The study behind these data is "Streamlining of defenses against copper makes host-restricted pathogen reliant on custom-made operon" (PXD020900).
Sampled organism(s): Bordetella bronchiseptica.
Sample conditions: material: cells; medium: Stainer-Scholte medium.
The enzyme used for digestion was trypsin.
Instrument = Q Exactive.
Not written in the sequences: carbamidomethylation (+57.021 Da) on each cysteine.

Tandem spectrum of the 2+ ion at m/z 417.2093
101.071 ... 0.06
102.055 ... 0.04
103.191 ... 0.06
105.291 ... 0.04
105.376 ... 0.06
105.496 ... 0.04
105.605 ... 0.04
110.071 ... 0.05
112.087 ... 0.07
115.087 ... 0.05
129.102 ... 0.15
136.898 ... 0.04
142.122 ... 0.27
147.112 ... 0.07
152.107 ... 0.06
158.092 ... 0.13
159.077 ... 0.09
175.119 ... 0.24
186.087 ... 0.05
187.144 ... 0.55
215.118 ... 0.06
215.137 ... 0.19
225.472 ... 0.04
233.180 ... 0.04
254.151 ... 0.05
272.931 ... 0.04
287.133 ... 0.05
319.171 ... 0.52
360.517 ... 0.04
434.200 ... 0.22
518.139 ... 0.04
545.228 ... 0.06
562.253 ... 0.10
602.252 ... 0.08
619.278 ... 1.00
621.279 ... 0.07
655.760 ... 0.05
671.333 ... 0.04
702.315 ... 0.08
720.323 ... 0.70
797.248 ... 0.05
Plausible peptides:
1) ITGQDSGR [very strong]
Theoretical neutral mass: 832.4039 Da
Error: +0.2 ppm
Matched intensity: 76%
Protein: oxoglutarate dehydrogenase (succinyl-transferring) (sucA, A0ABR4RIU2)
Organism: Bordetella bronchiseptica
Order not shown by the fragments: S6-G7
Interpreted peaks:
* 175.119 = y1
* 319.171 = y3
* 434.200 = y4
* 562.253 = y5
* 619.278 = y6
* 720.323 = y7
* 215.137 = b2
* 158.092 = y1-NH3
* 215.118 = y2-NH3
* 545.228 = y5-NH3
* 602.252 = y6-NH3
* 702.315 = y7-H2O
* 254.151 = b3-H2O
* 187.144 = a2
* 159.077 = int TG
* 186.087 = int GQ
* 287.133 = int TGQ
* 101.071 = immonium Q
* 112.087 = immonium R-NH3